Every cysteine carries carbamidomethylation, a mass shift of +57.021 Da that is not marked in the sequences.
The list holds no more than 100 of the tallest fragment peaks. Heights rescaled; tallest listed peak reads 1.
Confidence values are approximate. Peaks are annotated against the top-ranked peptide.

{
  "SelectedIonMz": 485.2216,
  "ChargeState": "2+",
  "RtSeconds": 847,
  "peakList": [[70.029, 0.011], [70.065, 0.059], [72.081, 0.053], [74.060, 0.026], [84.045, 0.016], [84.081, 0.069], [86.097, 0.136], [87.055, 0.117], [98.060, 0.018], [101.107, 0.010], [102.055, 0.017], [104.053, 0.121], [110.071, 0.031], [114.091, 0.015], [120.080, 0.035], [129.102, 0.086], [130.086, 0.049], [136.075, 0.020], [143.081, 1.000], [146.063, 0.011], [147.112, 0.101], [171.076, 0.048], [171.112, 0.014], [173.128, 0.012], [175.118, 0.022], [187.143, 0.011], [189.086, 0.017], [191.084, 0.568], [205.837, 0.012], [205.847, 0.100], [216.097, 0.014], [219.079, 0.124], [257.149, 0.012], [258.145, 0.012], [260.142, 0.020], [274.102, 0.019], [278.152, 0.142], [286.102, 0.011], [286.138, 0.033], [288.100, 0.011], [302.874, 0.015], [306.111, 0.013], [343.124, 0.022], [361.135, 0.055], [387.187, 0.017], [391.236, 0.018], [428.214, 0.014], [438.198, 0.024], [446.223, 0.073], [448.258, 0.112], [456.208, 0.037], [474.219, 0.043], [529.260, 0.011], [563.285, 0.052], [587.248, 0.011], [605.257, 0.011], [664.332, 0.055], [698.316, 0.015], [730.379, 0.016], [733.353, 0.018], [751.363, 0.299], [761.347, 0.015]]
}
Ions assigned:
mz,ion
147.112,y1+
278.152,y2+
391.236,y3+
448.258,y4+
563.285,y5+
664.332,y6+
751.363,y7+
219.079,b2+
306.111,b3+
129.102,y1-H2O+
130.086,y1-NH3+
260.142,y2-H2O+
733.353,y7-H2O+
288.100,b3-H2O+
191.084,a2+
171.076,int. ST-H2O
171.112,int. GL
189.086,int. ST
274.102,int. TDG
286.138,int. DGL
361.135,int. STDG
387.187,int. TDGL
74.060,imm(T)
84.081,imm(K-NH3)
86.097,imm(L/I)
101.107,imm(K)
104.053,imm(M)
Shortlist:
1) SMSTDGLMK - near certain, 99%
Modified residues: none | Error: -2.1 ppm | Backbone bonds with an ion: 7 of 8 | Protein match: Citrate synthase, mitochondrial (Cs, Q9CZU6) | Residues: 451-459 | Taxon: Mus musculus | Stretches of unproven order: S1-M2

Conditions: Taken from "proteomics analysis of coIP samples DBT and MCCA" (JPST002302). Sample source (organism): Mus musculus. Conditions of this sample: genotype: wild type; treatment: IgG control pull-down. Peptides were produced with trypsin as the protease. Instrument: Q Exactive, HCD.